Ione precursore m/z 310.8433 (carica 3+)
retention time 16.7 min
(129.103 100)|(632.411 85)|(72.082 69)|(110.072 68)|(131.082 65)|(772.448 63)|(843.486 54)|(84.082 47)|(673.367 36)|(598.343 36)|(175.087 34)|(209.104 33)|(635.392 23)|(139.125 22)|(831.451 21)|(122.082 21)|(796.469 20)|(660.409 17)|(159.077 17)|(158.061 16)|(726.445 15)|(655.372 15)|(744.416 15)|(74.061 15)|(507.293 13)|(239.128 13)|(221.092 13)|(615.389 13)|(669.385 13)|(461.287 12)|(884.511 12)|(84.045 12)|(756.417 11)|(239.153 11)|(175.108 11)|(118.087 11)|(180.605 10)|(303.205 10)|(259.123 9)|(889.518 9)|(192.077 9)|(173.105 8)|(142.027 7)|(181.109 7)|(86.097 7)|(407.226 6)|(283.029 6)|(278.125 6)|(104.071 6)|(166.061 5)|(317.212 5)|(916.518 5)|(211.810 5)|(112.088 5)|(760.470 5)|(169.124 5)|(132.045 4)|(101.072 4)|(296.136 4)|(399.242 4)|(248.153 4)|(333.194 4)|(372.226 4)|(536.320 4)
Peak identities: 72.082 is immonium V | 84.082 is immonium K-NH3 | 110.072 is immonium H | 118.087 is y1 | 131.082 is a2 | 159.077 is b2 | 175.108 is y2 | 278.125 is b3-H2O | 296.136 is b3 | 303.205 is y3 | 333.194 is KGF internal | 407.226 is b8^2+ | 461.287 is KGFK internal | 507.293 is y5 | 635.392 is y6 | 756.417 is b7 | 772.448 is y7 | 843.486 is y8
Best hit: SAHKGFKGV
P(correct): 99%
Next best: none
Formula: C42H67N13O11; Calculated monoisotopic mass: 929.5083 Da; Share of listed intensity explained: 41%; Cleavages seen: 7 of 8; Species: Homo sapiens

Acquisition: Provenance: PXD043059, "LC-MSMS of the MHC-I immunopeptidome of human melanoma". Sampled organism(s): Homo sapiens. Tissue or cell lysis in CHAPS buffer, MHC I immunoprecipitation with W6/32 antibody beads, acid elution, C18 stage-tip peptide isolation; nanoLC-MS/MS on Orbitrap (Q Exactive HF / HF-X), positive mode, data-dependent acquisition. Sample details: extract: MHC class I immunoprecipitated peptides. Digestion enzyme: none used.